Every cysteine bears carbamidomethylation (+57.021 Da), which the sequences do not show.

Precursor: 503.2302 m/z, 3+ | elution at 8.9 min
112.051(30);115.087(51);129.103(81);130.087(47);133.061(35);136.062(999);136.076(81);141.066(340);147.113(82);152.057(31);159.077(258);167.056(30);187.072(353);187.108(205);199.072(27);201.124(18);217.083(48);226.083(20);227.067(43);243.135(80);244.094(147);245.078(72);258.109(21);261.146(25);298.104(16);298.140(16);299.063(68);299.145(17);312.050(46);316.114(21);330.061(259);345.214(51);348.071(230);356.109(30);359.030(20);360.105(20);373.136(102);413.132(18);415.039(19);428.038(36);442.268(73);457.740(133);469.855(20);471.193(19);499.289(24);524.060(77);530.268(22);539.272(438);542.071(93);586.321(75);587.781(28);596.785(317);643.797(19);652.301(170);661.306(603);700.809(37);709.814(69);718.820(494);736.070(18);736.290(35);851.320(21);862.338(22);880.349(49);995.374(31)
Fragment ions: [(147.113, "y1 +K"), (345.214, "y3 +PT"), (442.268, "y4 +P"), (499.289, "y5 +G"), (586.321, "y6 +S"), (457.740, "y9++ +GRD"), (539.272, "y10++ +Y"), (596.785, "y11++ +D"), (661.306, "y12++ +E"), (718.820, "y13++ +D"), (187.072, "b2 +AD"), (316.114, "b3 +E"), (129.103, "y1-H2O"), (130.087, "y1-NH3"), (530.268, "y10-H2O++"), (587.781, "y11-H2O++"), (652.301, "y12-H2O++"), (709.814, "y13-H2O++"), (298.104, "b3-H2O"), (413.132, "b4-H2O"), (159.077, "a2"), (217.083, "int(DE-CO)"), (227.067, "int(DE-H2O)"), (245.078, "int(DE)"), (360.105, "int(DED)"), (136.076, "immonium Y")]
Best hit: ADEDYGRDSGPPTK [0.99]
Chemical formula: C62H94N18O26 | Share of listed intensity explained: 52% | Species: Homo sapiens | Observed mass: 1506.669 Da

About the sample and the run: The sample under study is from Homo sapiens. The peptide ions were fragmented by HCD.